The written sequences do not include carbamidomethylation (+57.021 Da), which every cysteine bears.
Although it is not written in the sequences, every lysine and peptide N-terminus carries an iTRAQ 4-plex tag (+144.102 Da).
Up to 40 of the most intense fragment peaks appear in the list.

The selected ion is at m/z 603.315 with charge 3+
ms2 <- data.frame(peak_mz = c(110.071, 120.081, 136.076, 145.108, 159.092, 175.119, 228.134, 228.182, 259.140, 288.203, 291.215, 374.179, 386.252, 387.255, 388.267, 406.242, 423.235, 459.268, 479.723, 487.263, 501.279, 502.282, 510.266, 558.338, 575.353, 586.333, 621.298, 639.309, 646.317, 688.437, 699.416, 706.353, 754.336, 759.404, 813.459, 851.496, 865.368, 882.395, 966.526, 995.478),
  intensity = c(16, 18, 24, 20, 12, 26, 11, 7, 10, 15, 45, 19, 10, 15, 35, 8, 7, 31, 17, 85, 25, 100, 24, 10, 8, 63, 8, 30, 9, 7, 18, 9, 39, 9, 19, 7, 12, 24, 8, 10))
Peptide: DNLVLNLQDESFTR (prob. 99%)
Modified residues: only the fixed ones | Chemical formula: C75[13C]3H126N21[15N]O27 | Backbone bonds with an ion: 11 of 13 | Peptide ends: one end was not made by the enzyme | Order not fixed by the main ion series: D1-N2, F12-T13
Fragment annotation: 175.119: y1 +R; 423.235: y3 +FT; 510.266: y4 +S; 639.309: y5 +E; 754.336: y6 +D; 882.395: y7 +Q; 995.478: y8 +L; 374.179: b2 +DN; 487.263: b3 +L; 586.333: b4 +V; 699.416: b5 +L; 813.459: b6 +N; 259.140: y2-NH3; 621.298: y5-H2O; 865.368: y7-NH3; 459.268: a3; 558.338: a4; 228.134: int. NL; 120.081: immonium F; 145.108: whole tag

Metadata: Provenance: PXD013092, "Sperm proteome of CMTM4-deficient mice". In terms of species, the sample is from Mus musculus. The sample: material: sperm; itraq mix: Cmtm4 knockout and wild type. Digestion was done with trypsin. Spectrometer: Q Exactive.